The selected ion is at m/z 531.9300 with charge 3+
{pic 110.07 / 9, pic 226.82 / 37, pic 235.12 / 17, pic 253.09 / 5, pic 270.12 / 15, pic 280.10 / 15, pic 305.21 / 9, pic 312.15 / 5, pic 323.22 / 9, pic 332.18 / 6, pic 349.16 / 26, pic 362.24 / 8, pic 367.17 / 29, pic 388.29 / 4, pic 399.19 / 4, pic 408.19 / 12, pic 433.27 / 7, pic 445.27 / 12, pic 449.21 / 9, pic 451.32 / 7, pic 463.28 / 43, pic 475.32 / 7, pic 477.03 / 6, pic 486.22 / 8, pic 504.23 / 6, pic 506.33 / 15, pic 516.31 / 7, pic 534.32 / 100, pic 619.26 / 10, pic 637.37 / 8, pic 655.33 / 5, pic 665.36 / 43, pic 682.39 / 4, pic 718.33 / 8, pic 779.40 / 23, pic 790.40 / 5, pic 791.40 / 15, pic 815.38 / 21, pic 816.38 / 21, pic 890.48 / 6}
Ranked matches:
  [TMTpro]-GTAMNPVDHPHGG	99%
Mods: a TMTpro tag on the N-terminus
Monoisotopic mass: 1592.7690 Da
Precursor mass error: -0.5 ppm
Backbone bonds with an ion: 10 of 12
Observed mass: 1592.768 Da
Peptide ends: one end was not made by the enzyme
Order not shown by the fragments: H11-G13
Interpreted peaks:
110.07: immonium H
235.12: HP internal
253.09: DH internal
270.12: y3
305.21: intact tag
312.15: PVD internal
349.16: y4-H2O
362.24: b1
367.17: y4
399.19: y8-H2O 2+
408.19: y8 2+
445.27: b2-H2O
449.21: PVDH internal
463.28: b2
504.23: y5
506.33: a3
516.31: b3-H2O
534.32: b3
619.26: y6
637.37: a4
665.36: b4
718.33: y7
779.40: b5
815.38: y8

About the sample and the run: The proteins had been digested by trypsin. The mass spectrometer was Orbitrap Fusion Lumos.